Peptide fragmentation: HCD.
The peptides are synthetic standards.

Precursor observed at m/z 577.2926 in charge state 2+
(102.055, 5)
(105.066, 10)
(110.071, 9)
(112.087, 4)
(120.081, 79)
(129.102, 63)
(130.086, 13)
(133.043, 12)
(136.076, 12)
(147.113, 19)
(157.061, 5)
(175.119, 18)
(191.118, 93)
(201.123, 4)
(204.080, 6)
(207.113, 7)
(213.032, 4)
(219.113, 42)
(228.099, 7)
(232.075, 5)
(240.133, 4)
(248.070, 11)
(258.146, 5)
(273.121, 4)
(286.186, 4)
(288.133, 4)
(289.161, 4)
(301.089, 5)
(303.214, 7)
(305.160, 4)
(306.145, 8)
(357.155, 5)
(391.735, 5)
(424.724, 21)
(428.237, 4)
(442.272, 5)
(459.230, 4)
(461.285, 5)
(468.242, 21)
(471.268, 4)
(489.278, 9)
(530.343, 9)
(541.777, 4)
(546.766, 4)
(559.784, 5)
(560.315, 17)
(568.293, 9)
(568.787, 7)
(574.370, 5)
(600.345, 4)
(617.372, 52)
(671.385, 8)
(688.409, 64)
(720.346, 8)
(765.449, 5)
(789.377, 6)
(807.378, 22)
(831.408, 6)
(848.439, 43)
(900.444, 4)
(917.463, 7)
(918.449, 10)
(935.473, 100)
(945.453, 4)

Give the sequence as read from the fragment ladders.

Precursor (2+) at m/z 577.2926: neutral mass 1152.571 Da.

In the y series, reading runs from the C-terminus and begins at water plus a proton (19.018):
y1 147.113: +128.095 = K
y2 303.214: +156.101 = R
y4 530.343: +227.129 = a gap (could be A + R, or L/I + N, or Q + V, in either order)
y5 617.372: +87.029 = S
y6 688.409: +71.037 = A
y7 848.439: +160.030 = C(+57.02)
y8 935.473: +87.034 = S
What remains between the final y ion and the whole peptide (MH+)? 218.10 = a gap (could be A + F, in either order)

The b series is read from the N-terminus and starts from a proton (1.007):
b2 219.113: +218.106 = a gap (could be A + F, in either order)
b3 306.145: +87.032 = S

Reading, N- to C-terminus: [218.106]SC(cam)AS[227.129]RK (unresolved stretches are given as masses).

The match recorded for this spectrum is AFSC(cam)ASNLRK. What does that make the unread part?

AF accounts for the 218.106 gap (calc. 218.106).
NL accounts for the 227.129 gap (calc. 227.127).
Its calculated mass is 1152.571 Da, and the precursor gives 1152.571.

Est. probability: 99%
What each peak is:
- 112.087: Imm-R-NH3
- 120.081: Imm-F
- 129.102: y1-H2O+
- 130.086: y1-NH3+
- 133.043: Imm-C(cam)
- 147.113: y1+
- 191.118: a2+
- 204.080: int C(cam)A-CO
- 219.113: b2+
- 232.075: int C(cam)A
- 248.070: int SC(cam)
- 273.121: int ASN
- 286.186: y2-NH3+
- 288.133: b3-H2O+
- 303.214: y2+
- 306.145: b3+
- 424.724: y7++
- 459.230: y8-H2O++
- 468.242: y8++
- 471.268: int SNLR
- 530.343: y4+
- 541.777: y9++
- 568.293: precursor-H2O++
- 600.345: y5-NH3+
- 617.372: y5+
- 671.385: y6-NH3+
- 688.409: y6+
- 831.408: y7-NH3+
- 848.439: y7+
- 917.463: y8-H2O+
- 918.449: y8-NH3+
- 935.473: y8+